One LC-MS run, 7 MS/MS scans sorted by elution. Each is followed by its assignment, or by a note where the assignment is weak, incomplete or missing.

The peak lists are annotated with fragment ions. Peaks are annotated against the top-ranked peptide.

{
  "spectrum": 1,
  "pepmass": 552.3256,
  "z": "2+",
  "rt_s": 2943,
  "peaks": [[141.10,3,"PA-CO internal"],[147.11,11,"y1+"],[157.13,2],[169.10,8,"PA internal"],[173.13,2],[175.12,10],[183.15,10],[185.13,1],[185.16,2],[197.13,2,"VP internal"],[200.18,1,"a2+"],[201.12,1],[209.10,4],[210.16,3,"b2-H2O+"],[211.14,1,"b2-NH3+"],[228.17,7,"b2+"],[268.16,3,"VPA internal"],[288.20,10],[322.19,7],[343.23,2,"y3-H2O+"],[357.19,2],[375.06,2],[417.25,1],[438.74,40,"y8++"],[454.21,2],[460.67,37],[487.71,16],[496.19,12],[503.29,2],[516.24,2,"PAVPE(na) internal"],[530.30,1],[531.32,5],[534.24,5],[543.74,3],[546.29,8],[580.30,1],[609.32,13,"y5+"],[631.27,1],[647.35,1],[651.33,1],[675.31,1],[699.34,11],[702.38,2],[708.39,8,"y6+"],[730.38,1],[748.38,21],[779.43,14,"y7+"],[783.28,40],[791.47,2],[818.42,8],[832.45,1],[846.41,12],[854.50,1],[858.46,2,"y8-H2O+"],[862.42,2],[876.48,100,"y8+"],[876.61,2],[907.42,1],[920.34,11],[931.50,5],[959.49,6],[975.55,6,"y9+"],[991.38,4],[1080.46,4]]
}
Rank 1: KVPAVPETLK with a sodium ion in place of a proton (+21.982 Da) (unlocalised)
Certainty: 90%

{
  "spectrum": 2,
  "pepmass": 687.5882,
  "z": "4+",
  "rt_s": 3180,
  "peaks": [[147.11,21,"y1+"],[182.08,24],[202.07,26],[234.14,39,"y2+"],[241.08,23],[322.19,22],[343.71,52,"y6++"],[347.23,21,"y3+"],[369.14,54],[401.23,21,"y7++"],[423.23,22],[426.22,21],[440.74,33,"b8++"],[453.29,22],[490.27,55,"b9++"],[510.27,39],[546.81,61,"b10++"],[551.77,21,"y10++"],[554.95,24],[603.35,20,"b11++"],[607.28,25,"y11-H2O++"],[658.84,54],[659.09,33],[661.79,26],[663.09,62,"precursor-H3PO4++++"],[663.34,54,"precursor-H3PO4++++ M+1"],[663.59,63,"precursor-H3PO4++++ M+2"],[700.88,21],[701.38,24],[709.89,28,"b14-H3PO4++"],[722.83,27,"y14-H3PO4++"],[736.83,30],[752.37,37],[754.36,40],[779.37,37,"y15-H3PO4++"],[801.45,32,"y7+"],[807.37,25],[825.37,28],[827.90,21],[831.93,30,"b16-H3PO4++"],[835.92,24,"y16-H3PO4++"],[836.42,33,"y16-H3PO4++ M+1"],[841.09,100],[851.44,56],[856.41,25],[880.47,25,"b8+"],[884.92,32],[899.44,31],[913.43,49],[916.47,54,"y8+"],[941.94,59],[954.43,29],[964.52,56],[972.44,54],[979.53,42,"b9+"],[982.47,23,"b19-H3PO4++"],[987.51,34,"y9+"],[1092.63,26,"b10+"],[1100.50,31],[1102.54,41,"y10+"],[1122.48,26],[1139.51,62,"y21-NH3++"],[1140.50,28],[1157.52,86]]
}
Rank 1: KPARPNSEVLLS(ph)GSEDADDPNKLSK
Certainty: 55%
Also possible: KPARPNSEVLLSGS(ph)EDADDPNKLSK (40%)

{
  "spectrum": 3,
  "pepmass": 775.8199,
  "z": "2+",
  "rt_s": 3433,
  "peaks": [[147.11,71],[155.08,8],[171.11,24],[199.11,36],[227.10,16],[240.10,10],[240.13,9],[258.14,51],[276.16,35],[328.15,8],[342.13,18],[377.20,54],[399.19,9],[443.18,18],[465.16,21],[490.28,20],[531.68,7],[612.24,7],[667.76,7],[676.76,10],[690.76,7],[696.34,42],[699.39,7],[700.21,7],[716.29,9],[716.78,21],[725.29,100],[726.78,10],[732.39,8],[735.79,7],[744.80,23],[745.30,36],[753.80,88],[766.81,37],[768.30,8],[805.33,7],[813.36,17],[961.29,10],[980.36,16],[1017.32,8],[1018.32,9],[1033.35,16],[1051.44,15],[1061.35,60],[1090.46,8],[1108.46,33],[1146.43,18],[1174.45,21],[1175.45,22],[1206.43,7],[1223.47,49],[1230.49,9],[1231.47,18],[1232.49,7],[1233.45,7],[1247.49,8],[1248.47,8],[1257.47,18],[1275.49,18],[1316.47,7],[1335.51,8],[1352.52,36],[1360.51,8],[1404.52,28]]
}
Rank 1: no confident match

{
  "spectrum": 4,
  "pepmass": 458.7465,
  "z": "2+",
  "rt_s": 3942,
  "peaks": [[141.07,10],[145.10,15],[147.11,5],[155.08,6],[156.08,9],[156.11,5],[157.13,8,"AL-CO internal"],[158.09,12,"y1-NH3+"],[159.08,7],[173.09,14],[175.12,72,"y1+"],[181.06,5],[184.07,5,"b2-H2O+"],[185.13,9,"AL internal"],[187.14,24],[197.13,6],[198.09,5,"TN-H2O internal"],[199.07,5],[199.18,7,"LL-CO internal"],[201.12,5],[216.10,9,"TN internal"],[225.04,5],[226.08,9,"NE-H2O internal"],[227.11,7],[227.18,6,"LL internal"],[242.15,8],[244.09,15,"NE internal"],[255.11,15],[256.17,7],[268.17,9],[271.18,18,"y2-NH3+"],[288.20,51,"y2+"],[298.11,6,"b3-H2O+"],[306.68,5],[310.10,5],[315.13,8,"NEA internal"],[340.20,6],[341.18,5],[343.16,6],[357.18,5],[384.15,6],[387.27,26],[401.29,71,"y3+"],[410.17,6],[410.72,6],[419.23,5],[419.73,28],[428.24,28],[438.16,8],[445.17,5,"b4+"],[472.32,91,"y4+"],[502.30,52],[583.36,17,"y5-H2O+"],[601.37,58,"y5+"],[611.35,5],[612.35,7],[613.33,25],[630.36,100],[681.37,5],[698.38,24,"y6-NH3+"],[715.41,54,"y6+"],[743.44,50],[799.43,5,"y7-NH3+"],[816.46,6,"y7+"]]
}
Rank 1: (carb)-GTNEALLR
Certainty: 90%
Intensity explained: 51%
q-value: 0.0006

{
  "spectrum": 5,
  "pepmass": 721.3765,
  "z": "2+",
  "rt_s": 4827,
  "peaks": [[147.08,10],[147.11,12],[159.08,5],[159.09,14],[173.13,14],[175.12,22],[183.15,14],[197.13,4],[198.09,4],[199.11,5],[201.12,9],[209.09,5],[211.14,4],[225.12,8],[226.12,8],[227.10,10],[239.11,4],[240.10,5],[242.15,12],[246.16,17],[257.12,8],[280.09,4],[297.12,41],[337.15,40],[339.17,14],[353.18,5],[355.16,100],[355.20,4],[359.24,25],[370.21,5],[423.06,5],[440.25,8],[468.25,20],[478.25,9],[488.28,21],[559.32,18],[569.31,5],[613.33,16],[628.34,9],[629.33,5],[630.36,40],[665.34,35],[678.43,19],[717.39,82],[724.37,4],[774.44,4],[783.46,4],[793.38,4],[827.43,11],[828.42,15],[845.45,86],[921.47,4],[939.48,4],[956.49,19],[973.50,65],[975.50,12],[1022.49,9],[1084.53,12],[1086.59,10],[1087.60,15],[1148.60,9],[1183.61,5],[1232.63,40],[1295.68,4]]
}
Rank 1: no confident match

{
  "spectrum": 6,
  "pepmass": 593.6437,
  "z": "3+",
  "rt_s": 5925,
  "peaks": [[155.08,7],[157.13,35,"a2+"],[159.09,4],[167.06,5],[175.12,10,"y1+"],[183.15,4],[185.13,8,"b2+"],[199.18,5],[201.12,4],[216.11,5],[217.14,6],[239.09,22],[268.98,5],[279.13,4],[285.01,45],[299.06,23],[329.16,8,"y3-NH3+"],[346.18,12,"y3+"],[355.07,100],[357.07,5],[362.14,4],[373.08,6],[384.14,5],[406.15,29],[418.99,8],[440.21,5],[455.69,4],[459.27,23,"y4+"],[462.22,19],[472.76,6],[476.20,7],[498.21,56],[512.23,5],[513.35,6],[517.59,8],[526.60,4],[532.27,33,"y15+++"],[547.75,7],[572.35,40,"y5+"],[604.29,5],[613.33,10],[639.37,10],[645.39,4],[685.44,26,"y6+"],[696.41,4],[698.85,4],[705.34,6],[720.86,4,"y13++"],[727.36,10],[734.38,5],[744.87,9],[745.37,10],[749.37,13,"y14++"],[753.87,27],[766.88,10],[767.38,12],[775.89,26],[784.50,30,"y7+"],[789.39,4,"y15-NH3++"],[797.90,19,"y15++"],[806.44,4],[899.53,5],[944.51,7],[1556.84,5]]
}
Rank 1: ALPGMGTTIDVILINGR + a calcium ion in place of two protons (+37.947 Da) (site open)
Certainty: 90%

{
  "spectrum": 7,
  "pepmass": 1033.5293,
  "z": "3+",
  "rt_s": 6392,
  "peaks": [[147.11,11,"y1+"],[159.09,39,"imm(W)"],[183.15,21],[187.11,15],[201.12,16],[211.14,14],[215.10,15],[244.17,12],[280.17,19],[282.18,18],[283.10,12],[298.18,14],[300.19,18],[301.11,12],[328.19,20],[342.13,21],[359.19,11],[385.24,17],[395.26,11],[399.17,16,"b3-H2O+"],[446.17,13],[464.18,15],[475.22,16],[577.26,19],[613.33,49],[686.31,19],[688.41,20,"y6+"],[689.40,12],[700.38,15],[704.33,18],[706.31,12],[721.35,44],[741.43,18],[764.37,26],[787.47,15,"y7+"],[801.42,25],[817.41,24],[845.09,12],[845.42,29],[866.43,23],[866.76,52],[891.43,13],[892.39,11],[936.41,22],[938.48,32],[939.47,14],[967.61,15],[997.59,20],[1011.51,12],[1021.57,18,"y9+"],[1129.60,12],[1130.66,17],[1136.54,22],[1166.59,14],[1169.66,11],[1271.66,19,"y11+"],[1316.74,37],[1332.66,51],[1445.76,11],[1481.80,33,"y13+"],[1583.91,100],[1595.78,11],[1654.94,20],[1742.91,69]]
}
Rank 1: ETWLSQGENQDLTLPLSYSFVSVQNLK picked at isotope +2
Certainty: 55%

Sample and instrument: Sample from Rattus norvegicus. Sample details: material: beta cell line (insulinoma cells); extract: anti-FLAG co-immunoprecipitate, on-bead tryptic digest. Protease used: trypsin. Note that the data were acquired on Q Exactive with HCD fragmentation.